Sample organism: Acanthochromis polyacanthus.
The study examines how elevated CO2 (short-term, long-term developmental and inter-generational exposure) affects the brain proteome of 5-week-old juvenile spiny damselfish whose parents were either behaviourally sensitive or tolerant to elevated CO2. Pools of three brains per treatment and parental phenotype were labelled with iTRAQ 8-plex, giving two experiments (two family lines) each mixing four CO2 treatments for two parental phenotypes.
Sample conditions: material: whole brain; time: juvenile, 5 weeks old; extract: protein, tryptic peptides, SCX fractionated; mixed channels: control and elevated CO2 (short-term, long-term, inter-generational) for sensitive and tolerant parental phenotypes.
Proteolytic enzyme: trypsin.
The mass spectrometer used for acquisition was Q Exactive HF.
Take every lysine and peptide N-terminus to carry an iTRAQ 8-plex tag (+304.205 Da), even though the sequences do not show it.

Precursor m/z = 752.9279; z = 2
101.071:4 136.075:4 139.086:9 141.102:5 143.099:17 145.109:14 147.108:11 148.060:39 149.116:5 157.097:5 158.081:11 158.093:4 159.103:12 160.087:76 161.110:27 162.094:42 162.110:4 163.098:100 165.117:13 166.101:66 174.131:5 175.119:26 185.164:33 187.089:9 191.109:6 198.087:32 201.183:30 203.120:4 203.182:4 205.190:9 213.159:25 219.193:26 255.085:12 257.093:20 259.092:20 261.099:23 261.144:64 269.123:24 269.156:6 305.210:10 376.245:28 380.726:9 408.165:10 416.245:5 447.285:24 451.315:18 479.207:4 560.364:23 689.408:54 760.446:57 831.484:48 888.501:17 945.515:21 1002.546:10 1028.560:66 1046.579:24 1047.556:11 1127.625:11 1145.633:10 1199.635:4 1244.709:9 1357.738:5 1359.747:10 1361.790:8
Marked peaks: 148.060: y1 | 261.144: y2 | 376.245: b1 | 447.285: b2 | 560.364: b3 | 689.408: b4 | 760.446: b5 | 831.484: b6 | 888.501: b7 | 945.515: b8 | 1046.579: b9 | 1145.633: b10 | 1244.709: b11 | 1028.560: b9-H2O | 1127.625: b10-H2O | 305.210: cleaved tag
Candidates: {"AALEAAGGTVVLE": "99%"}
Calculated monoisotopic mass: 1503.8451 Da; Precursor mass error: -2.6 ppm; Bond coverage: 12 of 12; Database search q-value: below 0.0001; Precursor neutral mass: 1503.841 Da; Order taken from the database: none